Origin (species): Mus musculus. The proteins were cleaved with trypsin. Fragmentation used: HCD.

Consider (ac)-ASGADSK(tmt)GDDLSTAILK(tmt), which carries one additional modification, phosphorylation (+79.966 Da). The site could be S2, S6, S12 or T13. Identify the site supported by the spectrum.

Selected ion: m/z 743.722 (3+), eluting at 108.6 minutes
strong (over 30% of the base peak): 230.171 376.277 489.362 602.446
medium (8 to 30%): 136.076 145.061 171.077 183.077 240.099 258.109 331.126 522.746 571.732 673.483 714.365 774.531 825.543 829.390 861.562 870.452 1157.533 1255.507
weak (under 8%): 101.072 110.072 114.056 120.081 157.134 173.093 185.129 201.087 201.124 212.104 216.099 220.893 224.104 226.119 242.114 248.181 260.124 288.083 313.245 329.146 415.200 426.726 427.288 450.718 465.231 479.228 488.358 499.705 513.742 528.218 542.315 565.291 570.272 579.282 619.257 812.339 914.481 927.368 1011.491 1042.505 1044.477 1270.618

Modified at S6: (ac)-ASGADS(ph)K(tmt)GDDLSTAILK(tmt). Modification at S6 explains b2 at 201.087, b3 at 258.109 and b4 at 329.146; modification at S2 does not. There is a fit between y6 at 861.562 and b10 at 1255.507 and S6, and none between y6 at 861.562 and b10 at 1255.507 and S12. With the modification on S6 there is a fit to y5 at 774.531, y6 at 861.562 and b10 at 1255.507; with it on T13 there is not.

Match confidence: firm, 99%
Annotation:
114.056  b1
145.061  internal-SG
157.134  internal-AI-CO
173.093  a2
183.077  b2-H2O
185.129  internal-AI
201.087  b2
201.124  internal-LS
216.099  internal-SGA
230.171  cleaved tag
240.099  b3-H2O
242.114  internal-STA-H2O
258.109  b3
260.124  internal-STA
288.083  internal-GDD
329.146  b4
331.126  internal-SGAD
376.277  y1
489.362  y2
602.446  y3
619.257  b10-H2O^2+
673.483  y4
774.531  y5
861.562  y6
870.452  b7-H3PO4
1042.505  b9-H3PO4
1157.533  b10-H3PO4
1255.507  b10
1270.618  b11-H3PO4